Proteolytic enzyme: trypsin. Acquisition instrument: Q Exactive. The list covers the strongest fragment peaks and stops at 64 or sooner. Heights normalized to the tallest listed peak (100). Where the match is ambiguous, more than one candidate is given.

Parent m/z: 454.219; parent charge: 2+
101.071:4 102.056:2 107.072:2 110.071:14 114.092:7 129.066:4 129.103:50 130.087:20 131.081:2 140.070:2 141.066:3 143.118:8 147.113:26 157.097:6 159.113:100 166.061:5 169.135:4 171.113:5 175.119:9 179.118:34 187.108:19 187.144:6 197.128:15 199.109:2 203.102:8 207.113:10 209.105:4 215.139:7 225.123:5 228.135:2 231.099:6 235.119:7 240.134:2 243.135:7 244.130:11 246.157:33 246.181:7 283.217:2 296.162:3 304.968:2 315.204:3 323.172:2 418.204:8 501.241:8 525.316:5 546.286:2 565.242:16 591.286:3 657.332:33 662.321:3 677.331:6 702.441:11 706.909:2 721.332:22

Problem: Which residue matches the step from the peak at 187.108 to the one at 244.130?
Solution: The gap is 57.022, which matches glycine (G), residue mass 57.021.

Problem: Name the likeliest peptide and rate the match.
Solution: SVGVM[Oxidation]GDAR (prob. 99%)

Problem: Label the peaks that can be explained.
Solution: y1 (175.12); y2 (246.16); y4 (418.20); y5 (565.24); y7 (721.33); b2 (187.11); b3 (244.13); y5-CH4SO (501.24); y7-CH4SO (657.33); a2 (159.11)

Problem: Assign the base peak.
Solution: The ion a2 gives the peak at m/z 159.113; it corresponds to the first 2 residues (SV), charge 1+, minus CO.